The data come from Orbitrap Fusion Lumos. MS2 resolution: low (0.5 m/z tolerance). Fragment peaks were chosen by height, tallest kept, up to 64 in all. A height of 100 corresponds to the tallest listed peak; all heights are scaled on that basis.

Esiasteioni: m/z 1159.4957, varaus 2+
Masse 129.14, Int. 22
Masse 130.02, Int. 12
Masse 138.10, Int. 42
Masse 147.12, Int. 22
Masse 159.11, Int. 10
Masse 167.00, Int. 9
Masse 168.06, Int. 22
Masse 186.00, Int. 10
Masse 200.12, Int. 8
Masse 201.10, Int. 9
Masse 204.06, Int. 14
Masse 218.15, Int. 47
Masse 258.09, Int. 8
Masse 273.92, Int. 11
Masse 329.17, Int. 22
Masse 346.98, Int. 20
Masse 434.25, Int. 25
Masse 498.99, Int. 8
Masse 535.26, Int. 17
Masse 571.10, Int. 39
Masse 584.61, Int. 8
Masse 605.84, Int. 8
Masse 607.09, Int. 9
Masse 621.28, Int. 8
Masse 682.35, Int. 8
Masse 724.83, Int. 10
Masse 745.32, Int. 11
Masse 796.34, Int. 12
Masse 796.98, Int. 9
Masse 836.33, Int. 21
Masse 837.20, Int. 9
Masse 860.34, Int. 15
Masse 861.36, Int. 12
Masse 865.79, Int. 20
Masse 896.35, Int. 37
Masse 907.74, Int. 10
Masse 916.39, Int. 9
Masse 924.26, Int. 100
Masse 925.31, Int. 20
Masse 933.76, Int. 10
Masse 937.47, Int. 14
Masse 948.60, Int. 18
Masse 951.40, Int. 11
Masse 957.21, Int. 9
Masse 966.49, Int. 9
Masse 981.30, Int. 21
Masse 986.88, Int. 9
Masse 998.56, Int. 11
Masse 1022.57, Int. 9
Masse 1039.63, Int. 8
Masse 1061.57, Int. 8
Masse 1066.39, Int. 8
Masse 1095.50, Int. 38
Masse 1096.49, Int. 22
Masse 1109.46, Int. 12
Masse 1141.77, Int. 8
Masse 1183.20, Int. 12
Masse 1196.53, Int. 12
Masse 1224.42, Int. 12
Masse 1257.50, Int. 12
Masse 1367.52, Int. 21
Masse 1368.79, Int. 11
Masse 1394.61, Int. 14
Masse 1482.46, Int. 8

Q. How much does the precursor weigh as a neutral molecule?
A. The value is 2316.977 Da, the product of (m/z − 1.00728) and 2.

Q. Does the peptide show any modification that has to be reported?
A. Modified: yes (cyclisation to pyroglutamate on the N-terminus).

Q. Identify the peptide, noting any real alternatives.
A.
#1 (-17.03)-QESSRPGAQPSSGDDWDTSEAK 99%

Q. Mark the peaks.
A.
y1-H2O: 129.14
y1: 147.12
imm(W): 159.11
y2-H2O: 200.12
y2-NH3: 201.10
y2: 218.15
y3-H2O: 329.17
y4: 434.25
y5: 535.26
b5: 571.10
y11++: 605.84
b8: 796.34
y7: 836.33
y7 isotope: 837.20
a9: 896.35
b9: 924.26
b9 isotope: 925.31
y8: 951.40
y20++: 1039.63
y9: 1066.39
b14: 1367.52
y13: 1394.61
b15: 1482.46

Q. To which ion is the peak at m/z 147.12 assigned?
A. The peak at m/z 147.12 belongs to y1, i.e. the last residue (K), charge 1+.

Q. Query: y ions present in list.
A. y1, y2, y4, y5, y7, y8, y9, y11, y13 and y20.

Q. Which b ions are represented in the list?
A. b5, b8, b9, b14 and b15.

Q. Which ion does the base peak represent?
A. The signal at m/z 924.26 corresponds to b9, namely the first 9 residues (QESSRPGAQ), charge 1+.